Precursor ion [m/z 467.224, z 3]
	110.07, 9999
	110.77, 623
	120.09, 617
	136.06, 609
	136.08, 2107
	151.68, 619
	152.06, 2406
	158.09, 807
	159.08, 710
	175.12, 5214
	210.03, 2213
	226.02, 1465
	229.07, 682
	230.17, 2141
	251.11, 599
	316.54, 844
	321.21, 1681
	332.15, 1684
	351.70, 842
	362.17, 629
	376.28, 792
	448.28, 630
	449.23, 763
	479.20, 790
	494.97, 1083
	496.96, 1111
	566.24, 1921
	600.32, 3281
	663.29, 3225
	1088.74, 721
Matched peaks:
175.12: y1
479.20: y4
566.24: y5
663.29: y6
332.15: y6^2
600.32: b4
158.09: y1-17
110.07: Imm-H
230.17: cleaved tag
Top hit: (tmt)-ESPGHPSC(cam)SGR
Estimated confidence: 0.99
Mods: a TMT 6/10/11-plex tag on the N-terminus and carbamidomethylation on C8
Molecular formula: C53[13C]4H91N18[15N]O20S
Theoretical neutral mass: 1398.6513 Da
Cleavages seen: 5 of 10
Protein: Integrin beta-6 (Itgb6, Q9Z0T9)
Protein positions: 504-514
Organism: Mus musculus
Order taken from the database: E1-G4, C8-G10

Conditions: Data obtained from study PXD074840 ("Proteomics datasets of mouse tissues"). Biological source: Mus musculus. Recorded for this sample: strain: C57BL/6N; sex: male and female mixed in TMT set. The digesting enzyme was trypsin. Instrument: Orbitrap Exploris 240; fragmentation: HCD.